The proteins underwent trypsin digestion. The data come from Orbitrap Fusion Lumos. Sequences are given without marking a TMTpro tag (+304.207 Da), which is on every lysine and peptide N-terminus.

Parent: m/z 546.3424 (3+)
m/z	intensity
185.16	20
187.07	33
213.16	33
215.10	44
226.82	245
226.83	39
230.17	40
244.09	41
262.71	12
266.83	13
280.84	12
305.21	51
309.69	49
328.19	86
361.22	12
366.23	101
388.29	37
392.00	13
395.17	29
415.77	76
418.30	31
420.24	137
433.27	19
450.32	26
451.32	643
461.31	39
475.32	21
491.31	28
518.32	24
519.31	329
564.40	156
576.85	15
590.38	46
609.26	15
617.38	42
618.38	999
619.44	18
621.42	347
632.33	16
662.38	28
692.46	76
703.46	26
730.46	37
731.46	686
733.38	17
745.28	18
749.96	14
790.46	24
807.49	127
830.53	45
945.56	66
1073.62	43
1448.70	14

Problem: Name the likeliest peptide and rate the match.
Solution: DVVLVDAGLK (confidence 0.99)

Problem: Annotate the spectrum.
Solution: 185.16: int. VL-CO; 187.07: int. DA; 213.16: int. VL; 215.10: int. VD; 244.09: int. DAG; 305.21: whole tag; 328.19: int. LVD; 420.24: b1; 451.32: y1; 491.31: a2; 519.31: b2; 564.40: y2; 590.38: a3; 618.38: b3; 621.42: y3; 692.46: y4; 703.46: a4; 731.46: b4; 790.46: y5-NH3; 807.49: y5; 830.53: b5; 945.56: b6; 1073.62: b8

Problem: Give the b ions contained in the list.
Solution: b1, b2, b3, b4, b5, b6 and b8.

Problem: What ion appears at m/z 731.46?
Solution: Identity of m/z 731.46: b4 - the first 4 residues (DVVL), charge 1+.

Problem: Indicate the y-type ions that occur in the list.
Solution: y1, y2, y3, y4 and y5.